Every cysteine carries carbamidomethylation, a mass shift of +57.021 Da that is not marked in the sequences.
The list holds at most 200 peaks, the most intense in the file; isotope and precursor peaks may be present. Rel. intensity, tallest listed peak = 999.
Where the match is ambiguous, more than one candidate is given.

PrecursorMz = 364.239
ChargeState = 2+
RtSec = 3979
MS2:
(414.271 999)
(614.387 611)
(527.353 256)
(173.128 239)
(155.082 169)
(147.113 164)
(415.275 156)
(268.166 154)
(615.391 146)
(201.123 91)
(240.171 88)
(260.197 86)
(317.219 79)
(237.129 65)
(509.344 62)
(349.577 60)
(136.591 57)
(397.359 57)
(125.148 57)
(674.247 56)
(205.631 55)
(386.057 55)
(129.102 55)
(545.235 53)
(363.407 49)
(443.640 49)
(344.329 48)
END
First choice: LSLPGIK (0.99)
Modified residues: none | Molecular formula: C34H62N8O9 | Calculated mass: 726.4640 Da | Intensity explained: 80% | Bond coverage: 6 of 6 | Protein: Eukaryotic translation initiation factor 3 subunit D (LOC113492047, A0A7E5VA16) | Residues: 178-184 | Precursor neutral mass: 726.463 Da | Order not fixed by the main ion series: none
Peak identities: 129.10 is y1-H2O | 147.11 is y1 | 155.08 is int PG | 173.13 is a2 | 201.12 is b2 | 260.20 is y2 | 268.17 is int LPG | 317.22 is y3 | 414.27 is y4 | 415.28 is y4 iso1 | 527.35 is y5 | 614.39 is y6 | 615.39 is y6 iso1

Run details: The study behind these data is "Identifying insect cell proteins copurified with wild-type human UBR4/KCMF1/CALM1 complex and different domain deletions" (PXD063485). The sample originates from Trichoplusia ni. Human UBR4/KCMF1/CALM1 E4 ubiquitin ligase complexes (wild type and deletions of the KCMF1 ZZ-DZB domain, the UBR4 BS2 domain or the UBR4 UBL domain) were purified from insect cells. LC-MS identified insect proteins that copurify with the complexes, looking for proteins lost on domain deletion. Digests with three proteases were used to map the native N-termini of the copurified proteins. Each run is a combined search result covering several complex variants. Sample details: strain: High Five cells; material: purified recombinant human UBR4/KCMF1/CALM1 complex with copurified insect proteins; extract: HisTrap affinity and size-exclusion purification. Protein cleavage by trypsin. Fragmentation: HCD; instrument: Orbitrap Exploris 480.